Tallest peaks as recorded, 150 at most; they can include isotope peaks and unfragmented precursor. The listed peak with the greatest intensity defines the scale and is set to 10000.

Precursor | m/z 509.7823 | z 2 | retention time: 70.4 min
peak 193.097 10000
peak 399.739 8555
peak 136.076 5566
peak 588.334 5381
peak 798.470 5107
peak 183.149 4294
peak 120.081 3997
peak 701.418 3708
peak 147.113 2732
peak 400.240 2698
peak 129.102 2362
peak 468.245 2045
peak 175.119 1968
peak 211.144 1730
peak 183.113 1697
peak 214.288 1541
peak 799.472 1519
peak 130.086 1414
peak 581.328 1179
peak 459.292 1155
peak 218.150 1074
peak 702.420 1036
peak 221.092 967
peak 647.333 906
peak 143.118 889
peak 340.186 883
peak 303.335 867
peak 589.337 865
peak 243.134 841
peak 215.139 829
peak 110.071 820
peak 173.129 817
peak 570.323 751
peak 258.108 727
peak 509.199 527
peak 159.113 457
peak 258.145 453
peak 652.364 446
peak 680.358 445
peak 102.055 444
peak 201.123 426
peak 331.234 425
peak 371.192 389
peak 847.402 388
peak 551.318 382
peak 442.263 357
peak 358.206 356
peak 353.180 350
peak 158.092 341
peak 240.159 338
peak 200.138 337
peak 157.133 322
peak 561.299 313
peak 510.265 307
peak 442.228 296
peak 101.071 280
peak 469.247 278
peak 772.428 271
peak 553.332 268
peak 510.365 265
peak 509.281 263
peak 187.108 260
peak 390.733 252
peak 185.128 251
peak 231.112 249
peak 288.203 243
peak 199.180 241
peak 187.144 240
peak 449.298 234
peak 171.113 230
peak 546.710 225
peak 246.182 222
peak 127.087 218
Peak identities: y1 at 147.11, y2 at 218.15, y3 at 331.23, y4 at 459.29, y5 at 588.33, y6 at 701.42, y7 at 798.47, y7²⁺ at 399.74, b2 at 221.09, y1-H2O at 129.10, y1-NH3 at 130.09, y2-H2O at 200.14, y2-NH3 at 201.12, y4-NH3 at 442.26, y5-H2O at 570.32, y7-H2O²⁺ at 390.73, a2 at 193.10, internal LA-CO at 157.13, internal PI-CO at 183.15, internal LA at 185.13, internal PI at 211.14, internal IE-CO at 215.14, internal IE at 243.13, internal EQ at 258.11, internal PIE at 340.19, internal IEQ-H2O at 353.18, internal IEQ at 371.19, internal EQLA at 442.23, internal PIEQ at 468.25, internal PIEQL at 581.33, internal PIEQLA at 652.36, immonium Q at 101.07, immonium E at 102.06, immonium Y at 136.08, y7²⁺ 13C at 400.24, internal PIEQ 13C at 469.25, y5 13C at 589.34, y6 13C at 702.42, y7 13C at 799.47
Top candidate: GYPIEQLAK, secure, 99%
Chemical formula: C47H75N11O14
Theoretical neutral mass: 1017.5495 Da
Precursor mass error: +0.5 ppm
Intensity explained: 77%
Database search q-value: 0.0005
Stretches of unproven order: G1-Y2

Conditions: The sample was digested using trypsin. Acquisition instrument: Q Exactive HF.